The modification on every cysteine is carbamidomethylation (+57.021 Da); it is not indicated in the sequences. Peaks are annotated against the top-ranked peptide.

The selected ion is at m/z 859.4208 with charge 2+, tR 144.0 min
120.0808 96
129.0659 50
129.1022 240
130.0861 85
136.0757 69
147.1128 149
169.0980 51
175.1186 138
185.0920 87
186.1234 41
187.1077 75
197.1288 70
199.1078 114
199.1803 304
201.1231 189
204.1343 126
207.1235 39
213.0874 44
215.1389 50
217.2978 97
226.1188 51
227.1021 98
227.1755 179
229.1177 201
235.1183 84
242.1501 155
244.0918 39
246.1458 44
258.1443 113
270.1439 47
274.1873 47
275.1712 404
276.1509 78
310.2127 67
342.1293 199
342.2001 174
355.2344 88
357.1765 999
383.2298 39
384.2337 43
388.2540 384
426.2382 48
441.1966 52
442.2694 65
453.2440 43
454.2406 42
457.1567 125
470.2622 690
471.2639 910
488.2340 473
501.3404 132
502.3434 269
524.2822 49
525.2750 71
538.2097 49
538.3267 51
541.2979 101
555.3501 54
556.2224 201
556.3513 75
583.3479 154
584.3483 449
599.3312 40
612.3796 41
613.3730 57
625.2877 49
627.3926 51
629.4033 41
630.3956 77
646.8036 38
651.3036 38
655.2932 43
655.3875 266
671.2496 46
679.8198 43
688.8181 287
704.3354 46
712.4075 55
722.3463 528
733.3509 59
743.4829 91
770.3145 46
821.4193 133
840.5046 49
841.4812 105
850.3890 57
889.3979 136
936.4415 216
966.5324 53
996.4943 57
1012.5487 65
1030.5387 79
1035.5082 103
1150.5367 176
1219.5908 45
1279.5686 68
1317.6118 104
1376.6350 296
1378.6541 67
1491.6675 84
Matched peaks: 129.1022 (y1-H2O) | 130.0861 (y1-NH3) | 147.1128 (y1) | 199.1803 (a2) | 227.1755 (b2) | 258.1443 (y2-H2O) | 276.1509 (y2) | 342.1293 (DPE internal) | 342.2001 (b3) | 441.1966 (PEDV internal) | 457.1567 (DPED internal) | 488.2340 (y4) | 556.2224 (PEDVD internal) | 625.2877 (y5) | 655.2932 (PEDVDV internal) | 679.8198 (y12-H2O^2) | 688.8181 (y12^2) | 704.3354 (y6-H2O) | 722.3463 (y6) | 821.4193 (y7) | 936.4415 (y8) | 996.4943 (b9) | 1035.5082 (y9) | 1150.5367 (y10) | 1279.5686 (y11) | 1376.6350 (y12) | 1491.6675 (y13)
Top hit: LLDPEDVDVPHPDEK
Conf.: secure, 99%
Other contenders: none close
PTMs: none | Precursor mass error: +3.7 ppm | Backbone bonds with an ion: 12 of 14 | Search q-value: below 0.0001

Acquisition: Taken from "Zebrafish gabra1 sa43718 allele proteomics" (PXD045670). Species of origin: Danio rerio. TCA precipitation, PreOmics iST tryptic digestion, C18 nanoLC (180 min gradient), Q Exactive Plus DDA top10 positive mode, label-free spectral counts. The peptides result from digestion with trypsin.